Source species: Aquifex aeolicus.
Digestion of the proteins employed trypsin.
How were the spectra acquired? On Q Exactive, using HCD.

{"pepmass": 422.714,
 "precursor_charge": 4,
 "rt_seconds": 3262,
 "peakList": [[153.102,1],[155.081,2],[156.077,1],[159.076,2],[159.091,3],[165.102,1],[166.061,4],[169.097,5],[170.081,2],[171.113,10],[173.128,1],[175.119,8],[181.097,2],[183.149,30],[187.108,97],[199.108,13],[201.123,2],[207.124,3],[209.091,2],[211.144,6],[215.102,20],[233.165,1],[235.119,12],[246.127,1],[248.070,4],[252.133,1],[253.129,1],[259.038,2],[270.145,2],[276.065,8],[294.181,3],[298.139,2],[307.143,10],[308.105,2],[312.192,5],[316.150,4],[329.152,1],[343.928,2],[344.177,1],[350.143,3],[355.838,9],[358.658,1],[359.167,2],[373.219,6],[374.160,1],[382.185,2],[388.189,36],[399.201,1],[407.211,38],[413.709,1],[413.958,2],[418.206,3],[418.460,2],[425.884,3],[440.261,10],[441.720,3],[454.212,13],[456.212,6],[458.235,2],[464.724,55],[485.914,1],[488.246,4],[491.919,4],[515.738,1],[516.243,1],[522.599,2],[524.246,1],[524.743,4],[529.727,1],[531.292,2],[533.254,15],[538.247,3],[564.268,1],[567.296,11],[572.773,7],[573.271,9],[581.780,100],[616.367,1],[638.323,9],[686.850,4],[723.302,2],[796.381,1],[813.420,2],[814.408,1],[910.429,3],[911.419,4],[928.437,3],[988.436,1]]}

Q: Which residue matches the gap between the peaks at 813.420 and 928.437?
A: A difference of 115.017 is observed; it matches asparagine (N) with deamidation, residue mass 115.027.

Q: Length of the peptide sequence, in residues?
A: Number of residues: 15.

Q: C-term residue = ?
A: R, arginine.

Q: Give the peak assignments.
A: {"y1+ +R": 175.119, "y4+ +PPA": 440.261, "y7+ +GC[Carbamidomethyl]R": 813.420, "y7++": 407.211, "y8+ +N[Deamidated]": 928.437, "y8++": 464.724, "y9++ +H": 533.254, "y9+++": 355.838, "y10++ +P": 581.780, "y10+++": 388.189, "y11++ +I": 638.323, "y11+++": 425.884, "y12++ +P": 686.850, "y12+++": 458.235, "y12++++": 343.928, "y13+++ +T": 491.919, "b2+ +DV": 215.102, "b3+ +T": 316.150, "y7-NH3+": 796.381, "y8-NH3+": 911.419, "y8-NH3++": 456.212, "y9-NH3++": 524.743, "y10-NH3++": 573.271, "b3-H2O+": 298.139, "a2+": 187.108, "p-H2O++++": 418.206, "p-NH3++++": 418.460, "internal PA": 169.097, "internal TP-CO": 171.113, "internal VT-CO": 173.128, "internal TP-H2O": 181.097, "internal PI-CO": 183.149, "internal TP": 199.108, "internal VT": 201.123, "internal PH-CO": 207.124, "internal PI": 211.144, "internal PH": 235.119, "internal TPI-H2O": 294.181, "internal TPI": 312.192, "internal PHN[Deamidated]": 350.143, "internal GC[Carbamidomethyl]R": 374.160, "internal PHN[Deamidated]GC[Carbamidomethyl]R": 723.302, "y12++++ isotope": 344.177}

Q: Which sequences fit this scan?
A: DVTPIPHN[Deamidated]GC[Carbamidomethyl]RPPAR
Probability correct: 0.99